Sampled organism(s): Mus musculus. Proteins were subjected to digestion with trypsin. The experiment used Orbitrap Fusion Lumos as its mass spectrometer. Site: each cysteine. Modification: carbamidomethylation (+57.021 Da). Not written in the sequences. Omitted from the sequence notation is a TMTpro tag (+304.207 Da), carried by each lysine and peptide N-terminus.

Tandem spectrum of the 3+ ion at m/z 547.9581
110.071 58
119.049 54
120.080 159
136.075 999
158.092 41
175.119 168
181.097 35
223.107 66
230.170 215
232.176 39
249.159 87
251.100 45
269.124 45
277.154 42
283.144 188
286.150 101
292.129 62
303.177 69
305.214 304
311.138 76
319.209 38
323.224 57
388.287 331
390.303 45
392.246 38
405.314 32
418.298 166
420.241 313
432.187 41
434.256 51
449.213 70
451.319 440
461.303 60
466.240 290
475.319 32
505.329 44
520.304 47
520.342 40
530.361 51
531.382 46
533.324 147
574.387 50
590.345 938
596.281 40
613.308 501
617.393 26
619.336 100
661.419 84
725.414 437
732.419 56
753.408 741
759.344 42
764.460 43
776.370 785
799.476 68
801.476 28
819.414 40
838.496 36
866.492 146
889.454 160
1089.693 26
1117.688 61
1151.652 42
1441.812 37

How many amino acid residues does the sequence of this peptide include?
Length: 10 residues.

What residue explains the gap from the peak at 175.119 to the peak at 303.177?
Delta = 128.058; match: glutamine (Q) (residue mass 128.059).

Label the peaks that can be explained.
175.119: y1
303.177: y2
466.240: y3
613.308: y4
776.370: y5
889.454: y6
420.241: b1
533.324: b2
590.345: b3
753.408: b4
866.492: b5
158.092: y1-NH3
286.150: y2-NH3
449.213: y3-NH3
596.281: y4-NH3
759.344: y5-NH3
392.246: a1
505.329: a2
725.414: a4
838.496: a5
249.159: internal YI-CO
277.154: internal YI
283.144: internal YF-CO
292.129: internal YQ
311.138: internal YF
120.080: imm. F
136.075: imm. Y
305.214: whole tag

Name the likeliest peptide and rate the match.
{"DLGYIYFYQR": "99%"}